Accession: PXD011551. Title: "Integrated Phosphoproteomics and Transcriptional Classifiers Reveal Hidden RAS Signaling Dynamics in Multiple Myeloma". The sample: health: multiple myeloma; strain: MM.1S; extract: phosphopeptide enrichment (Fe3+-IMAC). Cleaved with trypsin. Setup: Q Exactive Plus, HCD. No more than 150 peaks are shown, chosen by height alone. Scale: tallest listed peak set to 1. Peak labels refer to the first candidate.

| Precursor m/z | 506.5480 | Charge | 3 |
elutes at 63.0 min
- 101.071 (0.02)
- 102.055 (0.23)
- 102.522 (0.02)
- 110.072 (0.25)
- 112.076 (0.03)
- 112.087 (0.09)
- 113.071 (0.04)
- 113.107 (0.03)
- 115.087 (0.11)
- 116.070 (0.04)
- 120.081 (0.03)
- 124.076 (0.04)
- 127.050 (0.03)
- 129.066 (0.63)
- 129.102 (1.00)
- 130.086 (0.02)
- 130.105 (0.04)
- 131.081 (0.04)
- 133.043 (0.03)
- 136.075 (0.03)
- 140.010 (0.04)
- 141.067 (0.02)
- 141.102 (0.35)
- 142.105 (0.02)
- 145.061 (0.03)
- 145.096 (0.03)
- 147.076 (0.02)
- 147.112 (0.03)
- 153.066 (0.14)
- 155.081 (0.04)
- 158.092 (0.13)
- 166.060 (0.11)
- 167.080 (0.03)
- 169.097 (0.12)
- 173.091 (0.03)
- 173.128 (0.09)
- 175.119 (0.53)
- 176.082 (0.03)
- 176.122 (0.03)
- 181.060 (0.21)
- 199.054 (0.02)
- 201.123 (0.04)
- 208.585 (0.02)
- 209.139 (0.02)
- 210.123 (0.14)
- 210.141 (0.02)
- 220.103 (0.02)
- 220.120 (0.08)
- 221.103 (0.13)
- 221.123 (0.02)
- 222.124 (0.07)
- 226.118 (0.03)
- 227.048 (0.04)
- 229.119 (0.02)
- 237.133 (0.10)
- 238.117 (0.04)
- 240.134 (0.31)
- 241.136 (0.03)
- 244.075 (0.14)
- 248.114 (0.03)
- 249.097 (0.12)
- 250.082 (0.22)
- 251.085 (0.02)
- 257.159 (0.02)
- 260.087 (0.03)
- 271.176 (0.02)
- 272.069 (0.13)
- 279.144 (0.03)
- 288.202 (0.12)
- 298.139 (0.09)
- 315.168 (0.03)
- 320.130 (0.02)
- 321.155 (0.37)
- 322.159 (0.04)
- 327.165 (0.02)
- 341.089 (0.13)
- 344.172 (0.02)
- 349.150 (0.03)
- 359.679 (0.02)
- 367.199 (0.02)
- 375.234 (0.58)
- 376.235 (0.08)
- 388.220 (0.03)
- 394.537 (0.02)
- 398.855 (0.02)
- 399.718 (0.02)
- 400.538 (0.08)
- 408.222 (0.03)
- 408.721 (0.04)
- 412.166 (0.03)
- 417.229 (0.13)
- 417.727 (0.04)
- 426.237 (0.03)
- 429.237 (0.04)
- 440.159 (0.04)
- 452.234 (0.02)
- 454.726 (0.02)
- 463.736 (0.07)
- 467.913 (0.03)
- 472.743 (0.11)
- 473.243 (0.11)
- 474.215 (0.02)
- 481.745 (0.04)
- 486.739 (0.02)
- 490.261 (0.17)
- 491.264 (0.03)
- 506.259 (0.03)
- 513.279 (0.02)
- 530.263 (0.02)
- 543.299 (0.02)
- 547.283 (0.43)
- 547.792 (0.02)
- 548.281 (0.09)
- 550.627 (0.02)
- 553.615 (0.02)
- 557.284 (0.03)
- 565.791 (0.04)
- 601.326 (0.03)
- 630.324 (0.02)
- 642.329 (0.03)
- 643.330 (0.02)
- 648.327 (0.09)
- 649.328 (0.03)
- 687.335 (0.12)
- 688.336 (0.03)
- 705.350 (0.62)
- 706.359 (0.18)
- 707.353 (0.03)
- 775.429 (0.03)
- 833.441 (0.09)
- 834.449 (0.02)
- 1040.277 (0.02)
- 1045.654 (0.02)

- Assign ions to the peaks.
  a1 at 102.055, imm(R-NH3) at 112.087, imm(C(cam)) at 133.043, y1-NH3 at 158.092, y1 at 175.119, y1 isotope at 176.122, int. GDS at 260.087, y2-NH3 at 271.176, b2-H2O at 272.069, y2 at 288.202, int. EKG at 315.168, y7-H2O²⁺ at 344.172, y3 at 375.234, y3 isotope at 376.235, y8-H2O²⁺ at 408.222, y8²⁺ at 417.229, y8²⁺ isotope at 417.727, y9-H2O²⁺ at 472.743, y9-H2O²⁺ isotope at 473.243, y9²⁺ at 481.745, y4 at 490.261, y4 isotope at 491.264, y5-NH3 at 530.263, y5 at 547.283, y11-H3PO4²⁺ at 565.791, y6-H2O at 630.324, y6 at 648.327, y6 isotope at 649.328, y7-H2O at 687.335, y7-H2O isotope at 688.336, y7 at 705.350, y7 isotope at 706.359, y8 at 833.441, y8 isotope at 834.449

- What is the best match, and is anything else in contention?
    EC(cam)S(ph)VEKGTGDSLR | almost certain

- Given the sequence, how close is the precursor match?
  m/z calculated: 506.5482. Resulting error: -0.5 ppm.